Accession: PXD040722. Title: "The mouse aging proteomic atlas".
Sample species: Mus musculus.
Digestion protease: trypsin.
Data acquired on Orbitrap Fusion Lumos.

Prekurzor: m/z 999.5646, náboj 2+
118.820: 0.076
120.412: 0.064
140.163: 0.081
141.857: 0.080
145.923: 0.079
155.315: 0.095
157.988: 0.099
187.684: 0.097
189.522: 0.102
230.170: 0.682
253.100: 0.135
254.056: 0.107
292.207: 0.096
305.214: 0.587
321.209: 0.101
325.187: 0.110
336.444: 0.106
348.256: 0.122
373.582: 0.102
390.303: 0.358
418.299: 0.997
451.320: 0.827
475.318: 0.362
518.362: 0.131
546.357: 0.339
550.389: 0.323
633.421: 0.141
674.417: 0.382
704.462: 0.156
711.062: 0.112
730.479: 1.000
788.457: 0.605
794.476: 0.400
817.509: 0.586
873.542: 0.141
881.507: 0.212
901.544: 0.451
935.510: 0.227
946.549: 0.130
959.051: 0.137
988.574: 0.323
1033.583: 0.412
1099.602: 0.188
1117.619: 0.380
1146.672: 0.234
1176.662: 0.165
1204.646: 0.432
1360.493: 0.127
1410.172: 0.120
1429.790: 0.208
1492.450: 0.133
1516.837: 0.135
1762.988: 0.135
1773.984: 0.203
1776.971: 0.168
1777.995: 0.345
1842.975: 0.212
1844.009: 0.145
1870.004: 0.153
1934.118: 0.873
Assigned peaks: y1 +K[TMTpro] = 451.320 | y2 +V = 550.389 | y4 +PM[Oxidation] = 794.476 | y5 +S = 881.507 | b1 +[TMTpro]-L = 418.299 | b2 +G = 475.318 | b3 +A = 546.357 | b4 +Q = 674.417 | b5 +N = 788.457 | b6 +L = 901.544 | b7 +S = 988.574 | b8 +E = 1117.619 | b9 +S = 1204.646 | y3-CH4SO = 633.421 | y4-CH4SO = 730.479 | y5-CH4SO = 817.509 | y6-CH4SO = 946.549 | y7-CH4SO = 1033.583 | y8-CH4SO = 1146.672 | y12-CH4SO = 1516.837 | b8-H2O = 1099.602 | a1 = 390.303 | a3 = 518.362 | a6 = 873.542 | whole tag = 305.214
Candidates: {"[TMTpro]-LGAQNLSESPM[Oxidation]VK[TMTpro]": "moderate", "[TMTpro]-LGAQNLSESP[Oxidation]MVK[TMTpro]": "very low"}
These differ only in where the modification sits.
Source protein: Parkinson disease protein 7 homolog (Park7, Q99LX0)
Taxon: Mus musculus
Observed mass: 1997.115 Da